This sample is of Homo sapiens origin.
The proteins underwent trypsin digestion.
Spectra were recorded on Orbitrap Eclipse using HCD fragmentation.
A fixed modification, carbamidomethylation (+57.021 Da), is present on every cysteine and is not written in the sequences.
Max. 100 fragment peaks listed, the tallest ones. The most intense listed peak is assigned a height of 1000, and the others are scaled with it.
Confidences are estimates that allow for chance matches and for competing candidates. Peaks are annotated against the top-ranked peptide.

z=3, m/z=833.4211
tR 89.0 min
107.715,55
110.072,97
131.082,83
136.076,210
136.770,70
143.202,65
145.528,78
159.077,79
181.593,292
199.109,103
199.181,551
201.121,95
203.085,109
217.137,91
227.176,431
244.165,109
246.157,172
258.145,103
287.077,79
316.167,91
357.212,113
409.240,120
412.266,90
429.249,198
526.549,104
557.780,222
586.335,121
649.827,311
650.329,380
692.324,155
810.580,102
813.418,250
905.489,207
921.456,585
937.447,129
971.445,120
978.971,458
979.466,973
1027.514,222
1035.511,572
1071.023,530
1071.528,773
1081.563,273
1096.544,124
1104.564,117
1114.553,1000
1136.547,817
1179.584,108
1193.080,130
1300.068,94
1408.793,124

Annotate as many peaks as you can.
ion	m/z
y(2)+	246.157
y(6)+	692.324
y(9)+	1027.514
y(11)++	649.827
y(14)++	813.418
y(16)++	921.456
y(17)++	978.971
y(18)++	1035.511
y(19)++	1071.023
y(20)++	1136.547
y(21)++	1193.080
b(2)+	227.176
b(4)+	429.249
a(2)+	199.181
MA internal	203.085
LMA internal	316.167
imm. H	110.072
y(11)++ isotope	650.329
y(17)++ isotope	979.466
y(19)++ isotope	1071.528

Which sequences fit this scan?
1. ILMAIDSELVDRDVVHTSEEAR: firm

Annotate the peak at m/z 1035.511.
The peak at m/z 1035.511 is y(18)++: the last 18 residues (IDSELVDRDVVHTSEEAR), charge 2+.

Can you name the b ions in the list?
b2 and b4.

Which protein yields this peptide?
Exportin-T (XPOT, O43592), residues 145 to 166.